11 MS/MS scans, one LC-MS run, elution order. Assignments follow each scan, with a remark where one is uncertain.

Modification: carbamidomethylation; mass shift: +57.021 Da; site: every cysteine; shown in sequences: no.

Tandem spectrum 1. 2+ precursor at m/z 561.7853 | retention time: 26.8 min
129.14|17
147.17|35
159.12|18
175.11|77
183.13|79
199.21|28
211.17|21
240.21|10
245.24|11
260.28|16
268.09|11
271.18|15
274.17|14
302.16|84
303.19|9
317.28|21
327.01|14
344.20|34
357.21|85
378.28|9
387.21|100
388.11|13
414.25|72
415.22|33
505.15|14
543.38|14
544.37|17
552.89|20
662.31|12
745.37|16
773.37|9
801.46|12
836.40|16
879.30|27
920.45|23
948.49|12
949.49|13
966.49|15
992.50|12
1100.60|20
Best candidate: LLEAQSHFR plus a sodium ion in place of a proton (+21.982 Da), site not determined
Confidence: 0.90
Organism: Homo sapiens
Marked peaks: 175.11 y1 | 199.21 a2 | 378.28 b3 | 505.15 y8^2+ | 552.89 prec-H2O^2+ | 745.37 y6 | 773.37 a7 | 801.46 b7 | 879.30 y7-NH3 | 920.45 a8 | 948.49 b8 | 992.50 y8-NH3

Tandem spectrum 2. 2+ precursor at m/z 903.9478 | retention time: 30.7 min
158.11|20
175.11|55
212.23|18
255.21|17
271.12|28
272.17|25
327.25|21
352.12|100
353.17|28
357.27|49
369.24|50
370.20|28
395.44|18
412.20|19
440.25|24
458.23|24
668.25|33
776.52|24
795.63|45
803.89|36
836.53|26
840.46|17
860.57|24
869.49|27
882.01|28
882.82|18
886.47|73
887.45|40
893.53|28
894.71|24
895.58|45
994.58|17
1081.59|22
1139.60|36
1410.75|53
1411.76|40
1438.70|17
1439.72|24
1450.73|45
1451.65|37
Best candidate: AERPGTNSTGPAPMAPPR
Confidence: 0.99
Bonds covered: 11 of 17; Organism: Homo sapiens; Peptide ends: one end was not made by the enzyme
Marked peaks: 158.11 y1-NH3 | 175.11 y1 | 255.21 y2-NH3 | 272.17 y2 | 357.27 b3 | 369.24 y3 | 440.25 y4 | 668.25 y6 | 803.89 y16^2+ | 836.53 y8 | 893.53 y9 | 994.58 y10 | 1081.59 y11 | 1139.60 b12 | 1438.70 b15 | 1450.73 y15 | 1451.65 y15 13C

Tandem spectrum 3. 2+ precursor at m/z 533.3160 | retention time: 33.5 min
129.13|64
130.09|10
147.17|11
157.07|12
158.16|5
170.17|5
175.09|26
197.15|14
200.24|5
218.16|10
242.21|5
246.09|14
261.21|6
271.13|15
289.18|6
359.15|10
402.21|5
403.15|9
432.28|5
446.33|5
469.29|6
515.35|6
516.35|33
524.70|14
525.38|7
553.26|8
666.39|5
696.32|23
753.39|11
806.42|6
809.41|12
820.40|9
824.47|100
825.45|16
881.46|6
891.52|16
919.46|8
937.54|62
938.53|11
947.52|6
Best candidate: KIGLETVGVK with a sodium ion in place of a proton (+21.982 Da); the site is not settled
Confidence: 0.90
Organism: Homo sapiens
Marked peaks: 129.13 y1-H2O | 147.17 y1 | 242.21 b2 | 246.09 y2 | 271.13 a3 | 402.21 y4 | 469.29 y9^2+ | 806.42 y8-H2O | 820.40 b8 | 824.47 y8 | 825.45 y8 13C | 891.52 a9 | 919.46 b9 | 937.54 y9 | 938.53 y9 13C

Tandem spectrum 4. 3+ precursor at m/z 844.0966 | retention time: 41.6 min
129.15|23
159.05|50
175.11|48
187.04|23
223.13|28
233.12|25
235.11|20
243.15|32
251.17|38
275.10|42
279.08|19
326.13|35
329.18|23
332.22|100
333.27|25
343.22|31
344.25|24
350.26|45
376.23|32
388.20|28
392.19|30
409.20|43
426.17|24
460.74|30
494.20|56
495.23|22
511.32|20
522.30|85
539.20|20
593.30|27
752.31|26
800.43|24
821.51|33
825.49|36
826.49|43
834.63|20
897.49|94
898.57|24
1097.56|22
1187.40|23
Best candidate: SVSQGHRPVINEESLPYDIPHR
Confidence: 0.90
Bonds covered: 7 of 21; Organism: Homo sapiens; Peptide ends: one end was not made by the enzyme
Marked peaks: 159.05 a2 | 175.11 y1 | 187.04 b2 | 392.19 y3-NH3 or b11^3+ | 409.20 y3 | 522.30 y4 | 800.43 y6 | 897.49 y7 | 898.57 y7 13C | 1097.56 y9

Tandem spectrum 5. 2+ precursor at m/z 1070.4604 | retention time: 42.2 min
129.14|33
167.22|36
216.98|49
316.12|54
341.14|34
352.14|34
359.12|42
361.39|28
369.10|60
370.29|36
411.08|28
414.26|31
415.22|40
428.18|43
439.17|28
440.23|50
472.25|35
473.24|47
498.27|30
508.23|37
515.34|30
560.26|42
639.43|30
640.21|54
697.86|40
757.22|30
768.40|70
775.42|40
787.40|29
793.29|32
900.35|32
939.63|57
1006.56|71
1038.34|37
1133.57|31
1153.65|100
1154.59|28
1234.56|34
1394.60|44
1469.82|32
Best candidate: CTGHSSYITHLDWSPDNK with a sodium ion in place of a proton (+21.982 Da) (unlocalised)
Confidence: 0.40
Marked peaks: 129.14 y1-H2O | 428.18 a4 | 439.17 b4-NH3 | 473.24 y4 | 560.26 y5 | 697.86 b12^2+ | 775.42 b7-H2O | 793.29 b7 | 1133.57 y9 | 1234.56 y10 | 1394.60 b12

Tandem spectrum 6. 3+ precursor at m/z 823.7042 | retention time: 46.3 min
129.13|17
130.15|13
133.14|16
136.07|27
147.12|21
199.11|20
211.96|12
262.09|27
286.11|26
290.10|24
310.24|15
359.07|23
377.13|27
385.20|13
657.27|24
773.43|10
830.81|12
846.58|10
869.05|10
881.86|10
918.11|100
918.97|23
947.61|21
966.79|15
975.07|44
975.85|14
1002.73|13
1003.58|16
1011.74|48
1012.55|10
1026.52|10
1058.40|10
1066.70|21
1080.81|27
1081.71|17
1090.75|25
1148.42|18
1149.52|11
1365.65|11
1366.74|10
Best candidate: CESAPGCGVWQRPVIDNPNYK, carrying a sodium ion in place of a proton (+21.982 Da) at an undetermined site
Confidence: 0.40
Marked peaks: 129.13 y1-H2O | 133.14 a1 | 136.07 imm(Y) | 147.12 y1 | 262.09 a2 | 290.10 b2 | 310.24 y2 | 359.07 b3-H2O | 377.13 b3 | 918.11 b16^2+ | 975.07 b17^2+ | 1002.73 y17-H2O^2+ | 1011.74 y17^2+ | 1080.81 b19^2+ | 1090.75 y19^2+ | 1365.65 y11 | 1366.74 y11 13C

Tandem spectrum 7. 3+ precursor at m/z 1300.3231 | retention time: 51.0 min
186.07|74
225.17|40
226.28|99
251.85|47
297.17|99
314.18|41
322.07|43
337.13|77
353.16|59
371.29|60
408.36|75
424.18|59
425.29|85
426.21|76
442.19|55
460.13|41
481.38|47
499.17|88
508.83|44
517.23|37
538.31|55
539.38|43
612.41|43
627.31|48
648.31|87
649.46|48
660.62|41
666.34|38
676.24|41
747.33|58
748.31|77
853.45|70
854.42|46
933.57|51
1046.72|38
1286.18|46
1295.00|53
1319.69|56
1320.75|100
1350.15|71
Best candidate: GQDSEQPQAQLQPEAQLHAPAQPQPQLQLQLQSHK isolated at M+2
Confidence: 0.35
Competing matches: GQDSEQPQAQLQPEAQLHAPAQPQ(deam)PQLQLQLQSHK isolated at M+1 [0.05]
Deamidation and a 13C precursor both add about 1 Da.
Marked peaks (top candidate): 186.07 b2 | 371.29 y3 | 499.17 y4 | 517.23 b5 | 612.41 y5 | 853.45 y7 | 854.42 y7 13C | 1319.69 y11

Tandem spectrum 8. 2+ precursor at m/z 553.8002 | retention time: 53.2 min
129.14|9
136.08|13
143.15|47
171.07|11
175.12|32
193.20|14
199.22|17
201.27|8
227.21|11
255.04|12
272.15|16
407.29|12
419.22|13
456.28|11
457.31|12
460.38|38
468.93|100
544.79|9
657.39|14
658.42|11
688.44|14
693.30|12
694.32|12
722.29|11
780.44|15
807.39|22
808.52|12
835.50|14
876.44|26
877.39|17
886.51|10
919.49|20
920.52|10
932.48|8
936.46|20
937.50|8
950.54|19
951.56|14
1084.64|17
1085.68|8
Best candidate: AVPEGFVIPR plus a sodium ion in place of a proton (+21.982 Da), site not determined
Confidence: 0.90
Organism: Homo sapiens
Marked peaks: 143.15 a2 | 171.07 b2 | 175.12 y1 | 272.15 y2 | 419.22 b4 | 468.93 y8^2+ | 544.79 prec-H2O^2+ | 688.44 y6 | 722.29 b7 | 835.50 b8 | 919.49 y8-NH3 | 920.52 y8-NH3 13C | 932.48 b9 | 936.46 y8 | 937.50 y8 13C

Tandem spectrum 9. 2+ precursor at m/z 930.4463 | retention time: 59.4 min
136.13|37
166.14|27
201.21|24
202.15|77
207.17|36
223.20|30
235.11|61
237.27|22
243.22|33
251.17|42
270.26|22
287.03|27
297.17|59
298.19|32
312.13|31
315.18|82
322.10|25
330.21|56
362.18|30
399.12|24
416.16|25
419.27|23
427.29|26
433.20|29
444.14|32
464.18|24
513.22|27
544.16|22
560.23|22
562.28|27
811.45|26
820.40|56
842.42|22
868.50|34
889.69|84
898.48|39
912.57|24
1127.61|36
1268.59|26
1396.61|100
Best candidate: SAAPHPGDIGDFINEGLK, carrying a sodium ion in place of a proton (+21.982 Da) at an undetermined site
Confidence: 0.40
Marked peaks: 202.15 a3 | 464.18 b5 | 544.16 b6-NH3 | 560.23 y5 | 820.40 y7 | 842.42 y16-H2O^2+ | 1127.61 y10 | 1396.61 y13

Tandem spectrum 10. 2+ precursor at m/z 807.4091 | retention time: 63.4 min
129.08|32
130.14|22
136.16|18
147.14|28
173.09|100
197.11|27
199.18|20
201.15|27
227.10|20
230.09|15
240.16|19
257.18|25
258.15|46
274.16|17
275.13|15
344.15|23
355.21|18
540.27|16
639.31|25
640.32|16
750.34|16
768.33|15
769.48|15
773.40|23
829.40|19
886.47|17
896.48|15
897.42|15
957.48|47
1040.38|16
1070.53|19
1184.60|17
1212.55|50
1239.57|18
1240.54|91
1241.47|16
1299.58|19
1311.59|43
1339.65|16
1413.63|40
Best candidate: SINDNIAIFTEVQK plus a sodium ion in place of a proton (+21.982 Da), site not determined
Confidence: 0.90
Organism: Homo sapiens
Marked peaks: 129.08 y1-H2O | 147.14 y1 | 173.09 a2 | 201.15 b2 | 257.18 y2-H2O | 258.15 y2-NH3 | 275.13 y2 | 639.31 b6-H2O | 773.40 y6 | 886.47 y7 | 957.48 y8 | 1070.53 y9 | 1184.60 y10 | 1212.55 a11 | 1240.54 b11 | 1241.47 b11 13C | 1299.58 y11 | 1311.59 a12 | 1339.65 b12 | 1413.63 y12

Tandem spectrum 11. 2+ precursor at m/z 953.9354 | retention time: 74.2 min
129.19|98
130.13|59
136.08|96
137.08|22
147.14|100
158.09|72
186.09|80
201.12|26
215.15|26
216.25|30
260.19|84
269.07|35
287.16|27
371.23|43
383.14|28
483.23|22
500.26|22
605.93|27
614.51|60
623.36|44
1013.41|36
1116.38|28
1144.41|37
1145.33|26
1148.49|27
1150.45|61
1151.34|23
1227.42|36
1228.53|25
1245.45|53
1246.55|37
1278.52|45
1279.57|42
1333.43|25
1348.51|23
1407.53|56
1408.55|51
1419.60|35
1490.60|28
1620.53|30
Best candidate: unknown

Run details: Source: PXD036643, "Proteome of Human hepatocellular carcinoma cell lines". Origin (species): Homo sapiens. Proteomic profiling of nine commonly used hepatocellular carcinoma cell lines, with each cell line's digest fractionated by high-pH reversed-phase chromatography into six fractions and analysed by data-dependent LC-MS/MS. The aim is a proteome overview of the cell lines and a spectral library for DIA quantification. The runs here are the six fractions of one replicate of the HCCLM3 cell line. Conditions of this sample: run type: fraction series; strain: HCCLM3; material: cultured cells; health: hepatocellular carcinoma; medium: DMEM with 10% fetal bovine serum; extract: whole-cell lysate tryptic peptides, high-pH reversed-phase fractionated; fraction: 4. Digestion was done with trypsin. MS instrument: Q Exactive HF | fragmentation: HCD. Fragment masses are of low resolution, good to about 0.5 m/z.